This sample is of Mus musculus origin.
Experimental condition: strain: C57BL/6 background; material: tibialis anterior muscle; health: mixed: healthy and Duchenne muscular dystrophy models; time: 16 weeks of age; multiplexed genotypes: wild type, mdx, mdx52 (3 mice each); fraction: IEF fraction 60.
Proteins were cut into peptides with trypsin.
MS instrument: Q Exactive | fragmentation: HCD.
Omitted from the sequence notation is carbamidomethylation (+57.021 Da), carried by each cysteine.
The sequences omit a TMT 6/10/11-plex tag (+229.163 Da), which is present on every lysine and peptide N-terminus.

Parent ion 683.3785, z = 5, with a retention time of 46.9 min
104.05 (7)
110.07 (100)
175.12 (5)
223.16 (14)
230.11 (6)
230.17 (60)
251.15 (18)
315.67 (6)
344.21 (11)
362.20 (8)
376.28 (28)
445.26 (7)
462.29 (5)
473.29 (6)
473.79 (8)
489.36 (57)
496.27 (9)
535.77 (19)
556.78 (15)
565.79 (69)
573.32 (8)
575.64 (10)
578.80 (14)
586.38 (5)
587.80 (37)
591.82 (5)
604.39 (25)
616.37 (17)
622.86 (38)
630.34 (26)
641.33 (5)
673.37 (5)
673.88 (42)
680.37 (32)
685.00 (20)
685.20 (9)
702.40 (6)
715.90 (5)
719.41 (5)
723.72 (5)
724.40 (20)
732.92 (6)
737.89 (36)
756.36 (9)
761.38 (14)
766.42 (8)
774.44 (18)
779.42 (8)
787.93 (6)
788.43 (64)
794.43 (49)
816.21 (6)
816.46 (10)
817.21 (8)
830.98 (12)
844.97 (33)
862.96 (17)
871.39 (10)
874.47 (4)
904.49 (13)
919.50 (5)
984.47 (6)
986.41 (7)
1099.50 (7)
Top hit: NTQGMLKDTQLHLDDALRGQDDLK (secure)
Modified residues: only the fixed ones; Chemical formula: C137[13C]12H249N38[15N]3O47S; Monoisotopic mass: 3411.8389 Da; Mass error: +5.0 ppm; Matched intensity: 69%; Backbone bonds with an ion: 20 of 23; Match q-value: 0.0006; Source protein: Myosin-4 (Myh4, Q5SX39)
Explained peaks:
immonium H 110.07
b10++ 788.43
whole tag 230.17
y2 489.36
y12++ 794.43
b8++ 673.88
y9++ 622.86
y11++ 737.89
b11++ 844.97
y10++ 680.37
y1 376.28
b4 630.34
y3 604.39
b9++ 724.40
internal-LH 251.15
b7++ 616.37
y13++ 862.96
b5 761.38
internal-LH-CO 223.16
y6 904.49
b1 344.21
y13+++ 575.64
b3 573.32
b10-H2O++ 779.42
b2 445.26
immonium M 104.05
internal-KDTQ 702.40
internal-TQ 230.11
internal-KD 473.29
y4 719.41
y3-H2O 586.38
y14++ 919.50
b15+++ 723.72
b6 874.47